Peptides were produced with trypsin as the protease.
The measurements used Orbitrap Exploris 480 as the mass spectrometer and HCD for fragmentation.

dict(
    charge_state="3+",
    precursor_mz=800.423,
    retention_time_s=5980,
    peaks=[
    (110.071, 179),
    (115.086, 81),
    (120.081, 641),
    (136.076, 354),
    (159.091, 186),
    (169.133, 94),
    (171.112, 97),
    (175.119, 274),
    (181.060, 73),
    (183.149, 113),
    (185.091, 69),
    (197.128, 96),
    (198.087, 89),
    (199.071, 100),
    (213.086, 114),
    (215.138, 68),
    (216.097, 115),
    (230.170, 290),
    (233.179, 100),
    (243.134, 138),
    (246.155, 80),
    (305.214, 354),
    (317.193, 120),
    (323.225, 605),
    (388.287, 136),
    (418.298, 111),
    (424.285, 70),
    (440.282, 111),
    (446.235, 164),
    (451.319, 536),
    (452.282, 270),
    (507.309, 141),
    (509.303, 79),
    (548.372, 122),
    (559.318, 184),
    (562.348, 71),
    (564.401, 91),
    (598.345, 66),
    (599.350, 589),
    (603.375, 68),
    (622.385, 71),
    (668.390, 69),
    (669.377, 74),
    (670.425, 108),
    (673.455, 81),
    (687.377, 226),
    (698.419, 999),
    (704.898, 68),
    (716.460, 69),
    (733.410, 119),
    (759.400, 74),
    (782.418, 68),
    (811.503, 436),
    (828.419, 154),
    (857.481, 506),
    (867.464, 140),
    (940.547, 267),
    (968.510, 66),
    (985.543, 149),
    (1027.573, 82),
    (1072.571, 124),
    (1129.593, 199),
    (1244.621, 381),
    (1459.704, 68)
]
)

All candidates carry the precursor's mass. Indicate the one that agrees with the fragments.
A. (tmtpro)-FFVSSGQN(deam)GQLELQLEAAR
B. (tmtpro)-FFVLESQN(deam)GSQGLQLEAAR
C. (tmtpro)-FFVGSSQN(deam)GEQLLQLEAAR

Answer B: (tmtpro)-FFVLESQN(deam)GSQGLQLEAAR.

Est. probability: 98%
Assignments: 175.119 y1 +R, 246.155 y2 +A, 317.193 y3 +A, 446.235 y4 +E, 559.318 y5 +L, 687.377 y6 +Q, 857.481 y8 +GL, 985.543 y9 +Q, 1072.571 y10 +S, 1129.593 y11 +G, 1244.621 y12 +N(deam), 1459.704 y14 +SQ, 452.282 b1 +(tmtpro)-F, 599.350 b2 +F, 698.419 b3 +V, 811.503 b4 +L, 940.547 b5 +E, 1027.573 b6 +S, 968.510 y9-17, 424.285 a1, 670.425 a3, 171.112 GL internal, 198.087 SQ-18 internal, 215.138 LE-28 internal, 216.097 SQ internal, 243.134 LE internal, 120.081 Imm-F, 305.214 whole tag